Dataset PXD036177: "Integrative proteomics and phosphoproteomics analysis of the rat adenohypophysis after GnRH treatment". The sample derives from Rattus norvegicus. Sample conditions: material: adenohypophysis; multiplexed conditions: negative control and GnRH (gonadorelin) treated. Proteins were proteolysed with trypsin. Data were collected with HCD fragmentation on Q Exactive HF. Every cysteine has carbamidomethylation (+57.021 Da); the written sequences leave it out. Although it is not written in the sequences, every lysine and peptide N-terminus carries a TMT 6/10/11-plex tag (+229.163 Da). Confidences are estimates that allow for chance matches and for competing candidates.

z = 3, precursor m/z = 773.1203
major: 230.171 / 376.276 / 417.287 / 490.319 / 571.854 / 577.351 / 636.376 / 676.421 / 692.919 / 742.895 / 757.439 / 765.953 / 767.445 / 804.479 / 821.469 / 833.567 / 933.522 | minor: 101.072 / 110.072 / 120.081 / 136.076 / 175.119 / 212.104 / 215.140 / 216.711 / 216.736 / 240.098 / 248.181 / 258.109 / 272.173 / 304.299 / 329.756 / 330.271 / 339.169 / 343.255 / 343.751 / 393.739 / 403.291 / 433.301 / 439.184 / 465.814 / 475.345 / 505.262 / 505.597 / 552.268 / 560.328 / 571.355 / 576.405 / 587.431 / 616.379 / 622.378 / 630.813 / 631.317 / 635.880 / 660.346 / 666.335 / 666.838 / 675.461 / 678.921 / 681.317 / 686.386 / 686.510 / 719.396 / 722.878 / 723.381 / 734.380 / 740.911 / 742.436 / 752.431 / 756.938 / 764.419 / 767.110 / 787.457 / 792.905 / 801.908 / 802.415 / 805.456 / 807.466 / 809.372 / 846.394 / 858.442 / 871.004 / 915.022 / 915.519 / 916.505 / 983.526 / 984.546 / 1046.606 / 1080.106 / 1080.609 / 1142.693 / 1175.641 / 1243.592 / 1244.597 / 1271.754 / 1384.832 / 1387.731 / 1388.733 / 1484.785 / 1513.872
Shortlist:
1. KVFPPDEIEQVSNK (0.99)
Modifications: only the fixed ones; Calculated monoisotopic mass: 2316.3298 Da; Mass error: +4.0 ppm; Explained intensity: 71%; Observed mass: 2316.339 Da; Order not shown by the fragments: P5-D6
Identified fragments: immonium Q = 101.072, immonium F = 120.081, intact tag = 230.171, internal-EQ-18 = 240.098, internal-EQ = 258.109, b2^2 = 343.751, y1 = 376.276, y5-18^2 = 393.739, b3^2 = 417.287, internal-PPDE = 439.184, b4^2 = 465.814, y2 = 490.319, internal-PPDEI = 552.268, y3-17 = 560.328, b6^2 = 571.854, y3 = 577.351, b1 = 587.431, b7^2 = 636.376, y4 = 676.421, b8^2 = 692.919, y11-17^2 = 734.380, y11^2 = 742.895, b9^2 = 757.439, precursor-18^3 = 767.110, precursor-17^3 = 767.445, y5-17 = 787.457, y5 = 804.479, b10^2 = 821.469, b3 = 833.567, b11^2 = 871.004, y6-18 = 915.519, y6 = 933.522, y7 = 1046.606, b6 = 1142.693, y8 = 1175.641, b7 = 1271.754, b8 = 1384.832, y10 = 1387.731, y10 M+1 = 1388.733, y11 = 1484.785, b9 = 1513.872